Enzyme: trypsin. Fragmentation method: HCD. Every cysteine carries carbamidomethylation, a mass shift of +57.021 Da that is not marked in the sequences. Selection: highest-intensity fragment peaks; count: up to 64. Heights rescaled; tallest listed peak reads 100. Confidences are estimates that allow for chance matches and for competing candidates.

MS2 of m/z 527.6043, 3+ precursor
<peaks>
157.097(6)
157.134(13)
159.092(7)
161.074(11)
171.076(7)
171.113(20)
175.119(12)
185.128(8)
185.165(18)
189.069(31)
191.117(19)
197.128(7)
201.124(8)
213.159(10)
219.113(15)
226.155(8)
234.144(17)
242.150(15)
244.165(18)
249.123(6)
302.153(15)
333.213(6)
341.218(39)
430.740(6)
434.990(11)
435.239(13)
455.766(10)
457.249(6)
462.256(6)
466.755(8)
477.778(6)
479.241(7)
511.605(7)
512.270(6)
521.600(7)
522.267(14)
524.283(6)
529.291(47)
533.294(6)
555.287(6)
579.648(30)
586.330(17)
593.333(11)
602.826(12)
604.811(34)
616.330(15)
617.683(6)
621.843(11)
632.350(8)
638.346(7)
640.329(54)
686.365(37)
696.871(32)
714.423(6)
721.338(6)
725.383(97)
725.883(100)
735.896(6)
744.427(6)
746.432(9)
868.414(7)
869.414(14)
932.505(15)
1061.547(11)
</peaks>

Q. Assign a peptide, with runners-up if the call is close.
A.
1. MGLAFESTKSTSPPK, 99%

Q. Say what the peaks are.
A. 244.165 -> y2 | 341.218 -> y3 | 171.113 -> y3^2+ | 616.330 -> y6 | 744.427 -> y7 | 932.505 -> y9 | 466.755 -> y9^2+ | 1061.547 -> y10 | 604.811 -> y11^2+ | 640.329 -> y12^2+ | 696.871 -> y13^2+ | 725.383 -> y14^2+ | 189.069 -> b2 | 302.153 -> b3 | 226.155 -> y2-H2O | 512.270 -> y5-NH3 | 522.267 -> y10-H2O^2+ | 161.074 -> a2 | 521.600 -> precursor-H2O^3+ | 157.134 -> LA-CO internal | 185.128 -> LA internal | 191.117 -> AF-CO internal | 219.113 -> AF internal | 242.150 -> GLA internal | 725.883 -> y14^2+ M+1

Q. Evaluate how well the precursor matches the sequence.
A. Calculated m/z 527.6045 implies an error of -0.3 ppm.